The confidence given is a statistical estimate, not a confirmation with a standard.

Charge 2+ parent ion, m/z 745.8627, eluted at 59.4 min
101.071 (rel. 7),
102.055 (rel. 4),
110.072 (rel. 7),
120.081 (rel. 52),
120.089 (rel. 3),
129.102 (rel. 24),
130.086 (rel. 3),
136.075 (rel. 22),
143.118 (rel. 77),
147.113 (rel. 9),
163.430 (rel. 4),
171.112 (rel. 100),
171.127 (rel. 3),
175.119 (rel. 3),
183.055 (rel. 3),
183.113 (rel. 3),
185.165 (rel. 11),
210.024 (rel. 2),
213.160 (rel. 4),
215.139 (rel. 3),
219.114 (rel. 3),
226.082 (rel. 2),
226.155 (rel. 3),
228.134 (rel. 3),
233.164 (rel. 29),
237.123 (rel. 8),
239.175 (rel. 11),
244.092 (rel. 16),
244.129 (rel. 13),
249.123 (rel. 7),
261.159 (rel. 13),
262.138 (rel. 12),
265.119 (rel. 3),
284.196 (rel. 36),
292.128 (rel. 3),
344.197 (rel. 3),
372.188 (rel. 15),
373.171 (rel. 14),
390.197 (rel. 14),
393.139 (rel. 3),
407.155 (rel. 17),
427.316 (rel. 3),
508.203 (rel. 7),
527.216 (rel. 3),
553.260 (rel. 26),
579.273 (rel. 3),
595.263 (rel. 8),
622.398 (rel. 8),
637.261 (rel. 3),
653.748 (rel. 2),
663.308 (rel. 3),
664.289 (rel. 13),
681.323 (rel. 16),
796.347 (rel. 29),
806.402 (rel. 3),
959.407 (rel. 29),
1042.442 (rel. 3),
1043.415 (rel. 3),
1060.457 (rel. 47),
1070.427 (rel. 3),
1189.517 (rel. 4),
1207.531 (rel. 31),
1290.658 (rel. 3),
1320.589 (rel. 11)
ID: AVLFTYDQYQDK
Probability: 99%
Mods: none
Elemental formula: C69H99N15O22
Precursor mass error: +1.3 ppm
Bonds covered: 10 of 11
Neutral mass: 1489.711 Da
Stretches of unproven order: A1-V2
Marked peaks:
101.071 (rel. 7) = Imm-Q,
102.055 (rel. 4) = unknown,
110.072 (rel. 7) = unknown,
120.081 (rel. 52) = Imm-F,
120.089 (rel. 3) = unknown,
129.102 (rel. 24) = y1-H2O,
130.086 (rel. 3) = y1-NH3,
136.075 (rel. 22) = Imm-Y,
143.118 (rel. 77) = a2,
147.113 (rel. 9) = y1,
163.430 (rel. 4) = unknown,
171.112 (rel. 100) = b2,
171.127 (rel. 3) = unknown,
175.119 (rel. 3) = unknown,
183.055 (rel. 3) = unknown,
183.113 (rel. 3) = unknown,
185.165 (rel. 11) = internal VL-CO,
210.024 (rel. 2) = unknown,
213.160 (rel. 4) = internal VL,
215.139 (rel. 3) = unknown,
219.114 (rel. 3) = unknown,
226.082 (rel. 2) = unknown,
226.155 (rel. 3) = unknown,
228.134 (rel. 3) = unknown,
233.164 (rel. 29) = internal LF-CO,
237.123 (rel. 8) = internal TY-CO,
239.175 (rel. 11) = unknown,
244.092 (rel. 16) = internal DQ,
244.129 (rel. 13) = y2-H2O,
249.123 (rel. 7) = internal FT,
261.159 (rel. 13) = internal LF,
262.138 (rel. 12) = y2,
265.119 (rel. 3) = internal TY,
284.196 (rel. 36) = b3,
292.128 (rel. 3) = internal QY,
344.197 (rel. 3) = unknown,
372.188 (rel. 15) = y3-H2O,
373.171 (rel. 14) = y3-NH3,
390.197 (rel. 14) = y3,
393.139 (rel. 3) = unknown,
407.155 (rel. 17) = internal YDQ,
427.316 (rel. 3) = unknown,
508.203 (rel. 7) = internal TYDQ,
527.216 (rel. 3) = internal FTYD,
553.260 (rel. 26) = y4,
579.273 (rel. 3) = unknown,
595.263 (rel. 8) = y9-H2O 2+,
622.398 (rel. 8) = unknown,
637.261 (rel. 3) = unknown,
653.748 (rel. 2) = unknown,
663.308 (rel. 3) = y5-H2O,
664.289 (rel. 13) = y5-NH3,
681.323 (rel. 16) = y5,
796.347 (rel. 29) = y6,
806.402 (rel. 3) = unknown,
959.407 (rel. 29) = y7,
1042.442 (rel. 3) = y8-H2O,
1043.415 (rel. 3) = y8-NH3,
1060.457 (rel. 47) = y8,
1070.427 (rel. 3) = unknown,
1189.517 (rel. 4) = y9-H2O,
1207.531 (rel. 31) = y9,
1290.658 (rel. 3) = unknown,
1320.589 (rel. 11) = unknown

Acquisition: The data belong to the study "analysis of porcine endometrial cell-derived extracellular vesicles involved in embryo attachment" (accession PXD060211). Sample from Sus scrofa domesticus. Conditions of this sample: strain: primary endometrial cells; material: extracellular vesicles from cell culture medium; medium: DMEM without fetal bovine serum. Digest: trypsin. Instrument | Q Exactive.